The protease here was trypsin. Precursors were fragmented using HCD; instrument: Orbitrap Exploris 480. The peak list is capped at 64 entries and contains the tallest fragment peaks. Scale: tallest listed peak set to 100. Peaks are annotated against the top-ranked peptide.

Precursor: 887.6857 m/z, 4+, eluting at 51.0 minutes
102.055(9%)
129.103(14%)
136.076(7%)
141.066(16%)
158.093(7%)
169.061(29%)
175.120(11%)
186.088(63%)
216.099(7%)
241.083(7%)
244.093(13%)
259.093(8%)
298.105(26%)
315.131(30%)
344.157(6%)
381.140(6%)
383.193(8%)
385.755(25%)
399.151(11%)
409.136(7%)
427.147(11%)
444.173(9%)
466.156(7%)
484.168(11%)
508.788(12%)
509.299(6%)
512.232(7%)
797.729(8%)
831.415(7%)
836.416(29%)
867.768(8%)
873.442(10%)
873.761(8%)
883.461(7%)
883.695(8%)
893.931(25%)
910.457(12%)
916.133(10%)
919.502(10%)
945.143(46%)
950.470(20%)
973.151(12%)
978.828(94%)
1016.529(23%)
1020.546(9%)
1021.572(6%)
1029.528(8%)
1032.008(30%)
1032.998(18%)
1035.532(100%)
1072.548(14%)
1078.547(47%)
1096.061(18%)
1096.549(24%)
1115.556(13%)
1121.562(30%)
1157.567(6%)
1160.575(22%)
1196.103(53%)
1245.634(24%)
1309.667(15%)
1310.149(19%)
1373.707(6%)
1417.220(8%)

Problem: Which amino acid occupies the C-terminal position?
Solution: Arginine [R].

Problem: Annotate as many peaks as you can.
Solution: y1 +R at 175.120; y6++ at 385.755; y8++ +MD at 508.788; y13++ at 836.416; y14++ +D at 893.931; y15++ +I at 950.470; y16++ +Y at 1032.008; y17++ +K at 1096.061; y18++ +E at 1160.575; y19++ +A at 1196.103; y19+++ at 797.729; y20++ +V at 1245.634; y21++ +Q at 1309.667; y21+++ at 873.442; y22++ +Q at 1373.707; y22+++ at 916.133; y23++ +S at 1417.220; y23+++ at 945.143; y24+++ +T at 978.828; y25+++ +L at 1016.529; y26+++ +G at 1035.532; y27+++ +E at 1078.547; y28+++ +E at 1121.562; b2 +AN at 186.088; b3 +E at 315.131; b4 +E at 444.173; b11 at 1157.567; b2-NH3 at 169.061; b3-NH3 at 298.105; b4-NH3 at 427.147; b5-NH3 at 484.168; a2 at 158.093; int(SQ) at 216.099; int(EE-H2O) at 241.083; int(NE) at 244.093; int(EE) at 259.093; int(SQQ) at 344.157; Imm-E at 102.055; Imm-Y at 136.076

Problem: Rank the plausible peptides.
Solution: ANEEGLTSQQVAEKYIDTFYEDMDRLNVLR (prob. 0.99)

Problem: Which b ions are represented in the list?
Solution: b2, b3, b4 and b11.

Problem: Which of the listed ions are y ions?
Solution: y1, y6, y8, y13, y14, y15, y16, y17, y18, y19, y20, y21, y22, y23, y24, y25, y26, y27 and y28.

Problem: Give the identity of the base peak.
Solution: The ion at m/z 1035.532 is y26+++, corresponding to the last 26 residues (GLTSQQVAEKYIDTFYEDMDRLNVLR), charge 3+.

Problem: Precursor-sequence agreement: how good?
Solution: The m/z calculates to 887.6807, so the error is +5.6 ppm.